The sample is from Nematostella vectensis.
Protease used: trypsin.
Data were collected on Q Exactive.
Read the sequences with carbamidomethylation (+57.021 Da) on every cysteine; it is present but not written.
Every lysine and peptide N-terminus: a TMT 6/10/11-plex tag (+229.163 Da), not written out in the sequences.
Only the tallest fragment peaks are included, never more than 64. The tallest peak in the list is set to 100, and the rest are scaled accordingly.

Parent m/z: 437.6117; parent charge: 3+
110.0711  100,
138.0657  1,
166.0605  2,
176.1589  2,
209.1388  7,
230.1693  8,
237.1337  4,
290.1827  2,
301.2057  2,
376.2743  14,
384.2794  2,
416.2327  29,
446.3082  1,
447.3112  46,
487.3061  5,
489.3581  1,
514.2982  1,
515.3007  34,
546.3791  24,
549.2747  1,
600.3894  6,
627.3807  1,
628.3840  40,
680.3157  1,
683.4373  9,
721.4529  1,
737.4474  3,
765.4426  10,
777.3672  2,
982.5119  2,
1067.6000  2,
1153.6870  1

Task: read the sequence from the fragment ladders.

The precursor m/z of 437.6117 at charge 3+ translates to a neutral mass of 1309.813 Da.

y series from the C-terminal end, starting value H2O + H+ (19.018):
y1 376.2743: +357.2565 = K(+229.16)
y2 447.3112: +71.0369 = A
y3 546.3791: +99.0679 = V
y4 683.4373: +137.0582 = H
Difference between MH+ and the last y ion: 627.38 = residues not identified by this step

b series, reading in from the N-terminus, initial value a proton (1.007):
b1 301.2057: +300.1984 = A with the terminal +229.16
b2 416.2327: +115.0270 = D
b3 515.3007: +99.0680 = V
b4 628.3840: +113.0833 = L/I
b5 765.4426: +137.0586 = H
Last b ion to whole peptide (MH+, less water): 527.37 = residues not identified by this step

Calculated mass 1309.812 Da; matched peptide ADVIHVAK. The masses do not tell L from I, so that choice is not read from the ladders.

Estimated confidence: near certain
Ions assigned:
m/z 110.0711: Imm-H
m/z 209.1388: HV-CO internal
m/z 230.1693: cleaved tag
m/z 237.1337: HV internal
m/z 301.2057: b1
m/z 376.2743: y1
m/z 416.2327: b2
m/z 447.3112: y2
m/z 487.3061: a3
m/z 515.3007: b3
m/z 546.3791: y3
m/z 600.3894: a4
m/z 628.3840: b4
m/z 683.4373: y4
m/z 737.4474: a5
m/z 765.4426: b5